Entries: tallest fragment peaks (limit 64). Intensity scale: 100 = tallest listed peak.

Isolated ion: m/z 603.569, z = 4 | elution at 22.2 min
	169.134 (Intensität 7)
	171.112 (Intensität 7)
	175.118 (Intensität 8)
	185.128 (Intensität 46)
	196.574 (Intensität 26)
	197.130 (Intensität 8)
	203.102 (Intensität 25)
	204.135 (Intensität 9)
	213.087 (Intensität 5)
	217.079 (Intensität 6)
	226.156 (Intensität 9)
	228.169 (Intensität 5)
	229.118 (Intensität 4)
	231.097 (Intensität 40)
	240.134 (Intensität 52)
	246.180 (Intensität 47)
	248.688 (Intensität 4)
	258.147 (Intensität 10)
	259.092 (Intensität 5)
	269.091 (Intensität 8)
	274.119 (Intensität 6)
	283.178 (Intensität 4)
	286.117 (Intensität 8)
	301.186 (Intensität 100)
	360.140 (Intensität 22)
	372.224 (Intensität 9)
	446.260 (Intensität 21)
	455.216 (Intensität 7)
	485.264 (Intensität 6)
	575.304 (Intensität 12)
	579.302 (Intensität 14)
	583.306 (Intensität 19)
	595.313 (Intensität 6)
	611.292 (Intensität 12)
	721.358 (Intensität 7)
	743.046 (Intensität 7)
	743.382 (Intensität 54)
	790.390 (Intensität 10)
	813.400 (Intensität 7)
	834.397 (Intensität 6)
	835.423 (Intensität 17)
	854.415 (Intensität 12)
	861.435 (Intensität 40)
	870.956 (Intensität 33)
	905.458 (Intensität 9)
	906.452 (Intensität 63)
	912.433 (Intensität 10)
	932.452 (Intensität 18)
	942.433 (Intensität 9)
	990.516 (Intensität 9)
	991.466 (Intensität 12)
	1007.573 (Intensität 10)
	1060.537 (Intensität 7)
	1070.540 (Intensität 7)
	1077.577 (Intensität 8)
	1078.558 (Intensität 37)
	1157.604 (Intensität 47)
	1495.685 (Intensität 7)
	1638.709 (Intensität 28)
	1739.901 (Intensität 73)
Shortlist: {"ALTEEKPVEEKPKEEVEAEVK": "90%"}
Modified residues: none | Monoisotopic mass: 2410.2479 Da | Explained intensity: 32% | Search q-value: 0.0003 | Protein match: Altered inheritance of mitochondria protein 21 (SMACR_03393, A0A8S8ZTY2) | Position in protein: 867-887 | Taxon: Sordaria macrospora | Measured neutral mass: 2410.247 Da | Residues the ladder does not order: A1-L2, T3-K6, P7-K11, E14-V16, A18-E19, V20-K21
Peaks accounted for: 185.13 b2, 228.17 y2-H2O, 246.18 y2, 360.14 internal-TEE, 446.26 y4, 455.22 internal-PVEE, 575.30 y5, 579.30 y10²⁺, 583.31 internal-PVEEK, 743.05 y19³⁺, 932.45 y8, 990.52 y17-NH3²⁺, 1060.54 y9, 1157.60 y10, 1739.90 y15

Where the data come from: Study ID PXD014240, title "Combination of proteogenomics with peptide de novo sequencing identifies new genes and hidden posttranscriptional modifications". In terms of species, the sample is from Sordaria macrospora. Sample conditions: strain: R19027 (wild type); genotype: wild type; genome: PRJNA391581; material: mycelium; time: 7 days; medium: BMM liquid medium; method: trypsin digestion, pH 8. The enzyme used for digestion was trypsin.